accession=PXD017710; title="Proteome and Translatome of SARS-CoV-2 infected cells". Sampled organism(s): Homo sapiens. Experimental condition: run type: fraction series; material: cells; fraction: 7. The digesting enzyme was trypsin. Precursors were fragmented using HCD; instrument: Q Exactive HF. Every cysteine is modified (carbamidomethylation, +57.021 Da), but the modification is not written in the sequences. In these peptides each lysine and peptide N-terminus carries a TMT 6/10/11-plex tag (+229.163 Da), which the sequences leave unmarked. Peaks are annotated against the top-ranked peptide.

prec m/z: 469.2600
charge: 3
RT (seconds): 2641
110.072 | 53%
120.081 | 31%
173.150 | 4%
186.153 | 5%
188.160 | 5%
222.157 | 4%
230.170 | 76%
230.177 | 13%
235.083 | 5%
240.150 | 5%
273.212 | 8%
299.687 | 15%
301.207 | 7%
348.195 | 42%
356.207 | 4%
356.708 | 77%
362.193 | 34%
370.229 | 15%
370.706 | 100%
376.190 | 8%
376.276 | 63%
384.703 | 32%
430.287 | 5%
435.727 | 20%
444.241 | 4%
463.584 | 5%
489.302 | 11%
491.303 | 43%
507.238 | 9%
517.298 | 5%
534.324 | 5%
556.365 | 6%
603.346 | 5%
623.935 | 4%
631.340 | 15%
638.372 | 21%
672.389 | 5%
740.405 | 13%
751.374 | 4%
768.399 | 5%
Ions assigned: y1 376.276, y2 491.303, y3 638.372, b1 301.207, b2 370.229, b3 517.298, b4 631.340, b5 768.399, b5^2+ 384.703, b5-NH3 751.374, b5-NH3^2+ 376.190, b7-NH3^2+ 507.238, a1 273.212, a3 489.302, a4 603.346, a5 740.405, precursor-NH3^3+ 463.584, imm H 110.072, imm F 120.081, whole tag 230.170
Proposed peptides: {"AS(-18.01)FNHFDK": 0.90}
Formula: C60[13C]8H98N14[15N]2O16 | Matched intensity: 54% | Backbone bonds with an ion: 7 of 7 | Protein match: Alpha-actinin-4 (ACTN4, O43707) | Protein positions: 772-779 | Organism: Homo sapiens | Observed mass: 1404.758 Da